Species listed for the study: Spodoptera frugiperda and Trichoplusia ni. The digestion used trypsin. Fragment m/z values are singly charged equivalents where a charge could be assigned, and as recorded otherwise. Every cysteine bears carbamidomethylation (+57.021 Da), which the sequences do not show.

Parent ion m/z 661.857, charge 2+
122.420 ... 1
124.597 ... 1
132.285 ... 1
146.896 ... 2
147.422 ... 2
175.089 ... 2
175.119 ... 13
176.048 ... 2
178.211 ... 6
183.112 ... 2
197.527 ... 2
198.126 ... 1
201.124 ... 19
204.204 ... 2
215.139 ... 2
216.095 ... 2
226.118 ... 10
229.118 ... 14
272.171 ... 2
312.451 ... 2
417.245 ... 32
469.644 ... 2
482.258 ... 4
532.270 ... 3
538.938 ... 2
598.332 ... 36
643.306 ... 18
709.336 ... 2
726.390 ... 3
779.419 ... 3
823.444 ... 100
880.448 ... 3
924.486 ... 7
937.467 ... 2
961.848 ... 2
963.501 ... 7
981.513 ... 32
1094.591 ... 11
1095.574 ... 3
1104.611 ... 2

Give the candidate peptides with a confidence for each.
1) EVLGTPQPQTPR	high, 99%

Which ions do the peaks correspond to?
175.119 (y1); 198.126 (int. PQ-CO); 201.124 (a2); 226.118 (int. PQ); 229.118 (b2); 272.171 (y2); 482.258 (b5-H2O); 598.332 (y5); 726.390 (y6); 823.444 (y7); 924.486 (y8); 963.501 (y9-H2O); 981.513 (y9); 1094.591 (y10)

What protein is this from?
Uncharacterized protein LOC113501752 (LOC113501752, A0A7E5WDI8, Trichoplusia ni), residues 686 to 697.